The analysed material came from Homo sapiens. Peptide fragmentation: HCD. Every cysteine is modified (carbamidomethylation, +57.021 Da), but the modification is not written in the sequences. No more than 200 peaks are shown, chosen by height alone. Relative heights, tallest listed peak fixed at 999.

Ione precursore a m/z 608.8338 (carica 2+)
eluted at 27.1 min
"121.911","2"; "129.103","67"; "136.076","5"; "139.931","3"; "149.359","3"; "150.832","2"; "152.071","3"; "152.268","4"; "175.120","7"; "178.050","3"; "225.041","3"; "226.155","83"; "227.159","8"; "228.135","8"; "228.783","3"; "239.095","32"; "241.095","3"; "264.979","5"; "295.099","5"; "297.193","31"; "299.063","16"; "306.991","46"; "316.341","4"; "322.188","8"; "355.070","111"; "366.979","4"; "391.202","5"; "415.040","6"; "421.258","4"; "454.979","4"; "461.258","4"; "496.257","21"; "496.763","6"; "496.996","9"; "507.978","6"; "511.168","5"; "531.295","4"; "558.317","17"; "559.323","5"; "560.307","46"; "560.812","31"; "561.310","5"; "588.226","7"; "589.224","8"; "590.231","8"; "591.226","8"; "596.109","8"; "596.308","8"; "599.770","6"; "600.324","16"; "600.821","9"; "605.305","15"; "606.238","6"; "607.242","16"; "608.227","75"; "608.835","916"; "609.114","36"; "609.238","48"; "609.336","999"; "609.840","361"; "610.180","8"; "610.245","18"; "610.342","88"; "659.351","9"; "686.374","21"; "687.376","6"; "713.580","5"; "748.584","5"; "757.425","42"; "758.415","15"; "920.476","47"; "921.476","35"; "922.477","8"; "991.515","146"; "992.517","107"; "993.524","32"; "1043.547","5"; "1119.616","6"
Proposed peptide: PKAYAQHVFR (99%)
Mods: none | Molecular formula: C57H85N17O13 | Calculated monoisotopic mass: 1215.6513 Da | Mass error: +1.5 ppm | Explained intensity: 81% | Backbone bonds with an ion: 8 of 9 | Precursor neutral mass: 1215.653 Da
Labelled peaks: 136.076 -> Imm-Y | 175.120 -> y1+ | 226.155 -> b2+ | 227.159 -> b2+ 13C | 297.193 -> b3+ | 322.188 -> y2+ | 421.258 -> y3+ | 496.257 -> y8++ | 496.763 -> y8++ 13C | 531.295 -> b5+ | 558.317 -> y4+ | 559.323 -> y4+ 13C | 560.307 -> y9++ | 560.812 -> y9++ 13C | 561.310 -> y9++ 13C2 | 600.324 -> parent-NH3++ | 600.821 -> parent-NH3++ 13C | 608.835 -> parent++ | 609.336 -> parent++ 13C | 609.840 -> parent++ 13C2 | 610.342 -> parent++ 13C3 | 659.351 -> b6+ | 686.374 -> y5+ | 687.376 -> y5+ 13C | 920.476 -> y7+ | 921.476 -> y7+ 13C | 922.477 -> y7+ 13C2 | 991.515 -> y8+ | 992.517 -> y8+ 13C | 993.524 -> y8+ 13C2 | 1119.616 -> y9+